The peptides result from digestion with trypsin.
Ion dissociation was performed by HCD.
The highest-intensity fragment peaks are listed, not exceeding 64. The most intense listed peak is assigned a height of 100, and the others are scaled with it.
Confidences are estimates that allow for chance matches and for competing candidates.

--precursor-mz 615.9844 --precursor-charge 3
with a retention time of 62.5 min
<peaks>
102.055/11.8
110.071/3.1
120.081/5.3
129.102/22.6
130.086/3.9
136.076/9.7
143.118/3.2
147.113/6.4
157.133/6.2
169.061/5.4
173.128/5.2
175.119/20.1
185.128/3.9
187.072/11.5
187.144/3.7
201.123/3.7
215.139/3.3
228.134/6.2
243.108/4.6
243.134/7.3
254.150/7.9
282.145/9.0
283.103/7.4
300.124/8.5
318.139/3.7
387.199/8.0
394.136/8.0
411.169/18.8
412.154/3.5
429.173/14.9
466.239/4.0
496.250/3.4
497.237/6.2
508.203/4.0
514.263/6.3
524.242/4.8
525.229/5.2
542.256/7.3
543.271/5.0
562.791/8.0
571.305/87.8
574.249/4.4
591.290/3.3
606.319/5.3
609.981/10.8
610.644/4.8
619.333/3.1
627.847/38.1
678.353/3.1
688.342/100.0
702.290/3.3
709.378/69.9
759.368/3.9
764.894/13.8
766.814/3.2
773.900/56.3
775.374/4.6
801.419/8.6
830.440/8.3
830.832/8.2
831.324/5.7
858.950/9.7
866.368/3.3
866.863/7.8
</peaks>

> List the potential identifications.
  EGLEYIPLRHYYHR 99%

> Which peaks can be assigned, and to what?
571.305	y8++
709.378	y10++
773.900	y11++
627.847	y9++
175.119	y1+
764.894	y11-H2O++
102.055	a1+
187.072	b2+
609.981	p-H2O+++
136.076	immonium Y
858.950	y13++
282.145	b3-H2O+
830.440	y12++
562.791	y8-NH3++
243.134	internal-LE
514.263	y7-NH3++
169.061	b2-H2O+
574.249	b5-H2O+
466.239	y6++
759.368	b12-NH3++
215.139	internal-LE-CO
110.071	immonium H
619.333	y9-NH3++

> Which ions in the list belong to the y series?
y1, y6, y8, y9, y10, y11, y12 and y13.